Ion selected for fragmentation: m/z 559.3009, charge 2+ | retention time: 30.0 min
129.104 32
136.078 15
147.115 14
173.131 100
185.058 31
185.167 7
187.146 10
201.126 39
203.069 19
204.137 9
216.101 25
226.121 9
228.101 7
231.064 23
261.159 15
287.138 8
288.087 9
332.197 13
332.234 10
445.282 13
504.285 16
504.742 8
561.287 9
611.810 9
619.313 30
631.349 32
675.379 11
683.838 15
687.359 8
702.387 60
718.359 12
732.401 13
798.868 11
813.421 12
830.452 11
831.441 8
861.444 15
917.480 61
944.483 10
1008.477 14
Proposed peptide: SLSQAADLANK 99%
Chemical formula: C46H80N14O18 | Theoretical neutral mass: 1116.5775 Da | Precursor mass error: +8.7 ppm | Share of listed intensity explained: 56% | Backbone bonds with an ion: 8 of 10 | Observed mass: 1116.587 Da | Residues the ladder does not order: S1-L2, A6-D7
Explained peaks: y1 at 147.12, y2 at 261.16, y3 at 332.20, y4 at 445.28, y6 at 631.35, y7 at 702.39, y8 at 830.45, y9 at 917.48, b2 at 201.13, y1-H2O at 129.10, y8-NH3 at 813.42, a2 at 173.13, int. SQ at 216.10, int. SQA at 287.14

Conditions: Biological source: Homo sapiens. Fragmented using HCD.